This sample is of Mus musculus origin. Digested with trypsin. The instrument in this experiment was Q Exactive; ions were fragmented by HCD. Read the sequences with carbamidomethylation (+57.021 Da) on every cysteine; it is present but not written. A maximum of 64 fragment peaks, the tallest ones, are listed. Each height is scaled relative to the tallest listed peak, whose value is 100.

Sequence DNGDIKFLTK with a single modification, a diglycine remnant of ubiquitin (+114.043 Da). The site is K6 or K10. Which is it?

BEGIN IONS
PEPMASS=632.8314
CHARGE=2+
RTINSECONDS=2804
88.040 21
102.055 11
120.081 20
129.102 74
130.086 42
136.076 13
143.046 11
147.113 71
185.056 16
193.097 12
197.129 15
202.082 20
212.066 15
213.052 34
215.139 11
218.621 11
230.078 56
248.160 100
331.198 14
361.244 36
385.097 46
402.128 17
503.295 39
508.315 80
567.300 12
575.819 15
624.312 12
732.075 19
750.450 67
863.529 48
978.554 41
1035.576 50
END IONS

K6 bears the modification, and the peptide is DNGDIK[+114.0429]FLTK. Checked against y1+ at 147.113, y2+ at 248.160 and y4+ at 508.315: K6 fits, no fit for K10.

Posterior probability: 99%
Marked peaks: 147.113 [y1+], 248.160 [y2+], 361.244 [y3+], 508.315 [y4+], 750.450 [y5+], 863.529 [y6+], 978.554 [y7+], 1035.576 [y8+], 230.078 [b2+], 402.128 [b4+], 129.102 [y1-H2O+], 130.086 [y1-NH3+], 212.066 [b2-H2O+], 213.052 [b2-NH3+], 385.097 [b4-NH3+], 88.040 [a1+], 202.082 [a2+], 624.312 [precursor-NH3++], 197.129 [internal-LT-H2O], 215.139 [internal-LT], 503.295 [internal-IK[+114.0429]F], 120.081 [F immonium]